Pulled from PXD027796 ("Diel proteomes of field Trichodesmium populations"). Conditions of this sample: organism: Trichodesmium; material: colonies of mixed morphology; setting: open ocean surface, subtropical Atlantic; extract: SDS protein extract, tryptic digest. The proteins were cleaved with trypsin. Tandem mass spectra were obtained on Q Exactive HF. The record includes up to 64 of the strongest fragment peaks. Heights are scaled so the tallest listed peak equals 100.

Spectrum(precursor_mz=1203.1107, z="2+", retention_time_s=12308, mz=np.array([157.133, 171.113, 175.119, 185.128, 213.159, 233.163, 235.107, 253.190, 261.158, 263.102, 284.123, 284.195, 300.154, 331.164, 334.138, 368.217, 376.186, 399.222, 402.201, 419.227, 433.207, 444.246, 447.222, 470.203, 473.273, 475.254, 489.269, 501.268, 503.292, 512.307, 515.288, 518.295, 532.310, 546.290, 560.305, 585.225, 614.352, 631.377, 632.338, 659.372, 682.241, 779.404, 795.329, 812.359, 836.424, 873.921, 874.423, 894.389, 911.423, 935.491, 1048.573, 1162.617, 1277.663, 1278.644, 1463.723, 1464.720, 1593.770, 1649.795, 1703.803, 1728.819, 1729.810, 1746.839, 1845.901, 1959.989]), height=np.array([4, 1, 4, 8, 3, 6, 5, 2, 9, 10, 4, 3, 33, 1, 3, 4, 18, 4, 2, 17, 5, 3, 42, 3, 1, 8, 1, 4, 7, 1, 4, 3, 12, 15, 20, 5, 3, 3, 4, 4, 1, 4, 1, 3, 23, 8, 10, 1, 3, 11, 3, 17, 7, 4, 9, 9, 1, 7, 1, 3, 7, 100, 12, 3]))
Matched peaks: y1 +R (175.119), y4 +NTI (503.292), y5 +E (632.338), y6 +F (779.404), y7 +G (836.424), y8 +V (935.491), y9 +L (1048.573), y10 +N (1162.617), y12 +WD (1463.723), y14 +GE (1649.795), y15 +P (1746.839), y15++ (873.921), y16 +V (1845.901), b2 +AL (185.128), b3 +D (300.154), b4 +F (447.222), b5 +I (560.305), b6 +V (659.372), y15-H2O (1728.819), y15-NH3 (1729.810), a2 (157.133), a4 (419.227), a5 (532.310), a6 (631.377), int IV (213.159), int FI-CO (233.163), int DF-CO (235.107), int FI (261.158), int DF (263.102), int PGE (284.123), int GFE (334.138), int LDF (376.186), int VGFE (433.207), int PGEW (470.203), int DFIV (475.254), int LDFI (489.269), int PGEWD (585.225), y15++ isotope (874.423), y12 isotope (1464.720)
Possible identities: {"ALDFIVPGEWDNLVGFENTIR": 0.99}
Monoisotopic mass: 2404.2063 Da
Backbone bonds with an ion: 15 of 20
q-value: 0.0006